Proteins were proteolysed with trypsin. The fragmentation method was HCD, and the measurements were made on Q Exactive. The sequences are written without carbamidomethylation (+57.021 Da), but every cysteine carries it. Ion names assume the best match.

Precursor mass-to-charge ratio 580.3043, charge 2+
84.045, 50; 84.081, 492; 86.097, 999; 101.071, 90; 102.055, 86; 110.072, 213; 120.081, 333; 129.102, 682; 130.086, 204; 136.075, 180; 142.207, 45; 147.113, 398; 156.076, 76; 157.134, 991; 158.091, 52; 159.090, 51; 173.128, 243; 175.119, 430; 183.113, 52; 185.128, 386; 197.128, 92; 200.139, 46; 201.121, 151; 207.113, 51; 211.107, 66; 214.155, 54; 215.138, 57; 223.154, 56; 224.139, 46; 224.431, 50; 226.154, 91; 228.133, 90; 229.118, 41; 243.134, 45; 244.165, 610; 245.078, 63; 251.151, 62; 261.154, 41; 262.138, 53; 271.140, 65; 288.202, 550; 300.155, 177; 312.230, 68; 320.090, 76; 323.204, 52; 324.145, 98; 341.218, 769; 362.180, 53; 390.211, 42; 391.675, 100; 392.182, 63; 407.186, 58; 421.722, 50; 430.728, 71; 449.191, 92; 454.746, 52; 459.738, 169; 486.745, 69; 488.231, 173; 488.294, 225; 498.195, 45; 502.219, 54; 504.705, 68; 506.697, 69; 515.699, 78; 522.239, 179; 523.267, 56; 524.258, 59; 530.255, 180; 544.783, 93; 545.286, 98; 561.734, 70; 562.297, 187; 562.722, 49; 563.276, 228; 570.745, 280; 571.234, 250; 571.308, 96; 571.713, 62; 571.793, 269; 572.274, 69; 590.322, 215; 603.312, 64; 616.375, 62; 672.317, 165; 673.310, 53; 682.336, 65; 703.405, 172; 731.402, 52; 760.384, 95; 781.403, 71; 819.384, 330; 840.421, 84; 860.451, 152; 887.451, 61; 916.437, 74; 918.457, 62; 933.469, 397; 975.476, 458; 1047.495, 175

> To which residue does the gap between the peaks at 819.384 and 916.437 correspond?
Spacing 97.053 -> proline (P), residue mass 97.053.

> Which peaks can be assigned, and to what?
147.113  y(1) +K
244.165  y(2) +P
341.218  y(3) +P
603.312  y(5) +DF
731.402  y(6) +K
860.451  y(7) +E
430.728  y(7)^2
975.476  y(8) +D
544.783  y(9)^2 +L
185.128  b(2) +AL
300.155  b(3) +D
672.317  b(6) +EKD
819.384  b(7) +F
916.437  b(8) +P
129.102  y(1)-18
130.086  y(1)-17
226.154  y(2)-18
323.204  y(3)-18
421.722  y(7)-18^2
157.134  a(2)
571.793  prec-17^2
201.121  internal-LD-28
229.118  internal-LD
245.078  internal-DE
84.045  imm. E-18
84.081  imm. K-17
86.097  imm. L/I
102.055  imm. E
120.081  imm. F
545.286  y(9)^2+i

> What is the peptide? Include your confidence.
ALDEKDFPPK
ID confidence: firm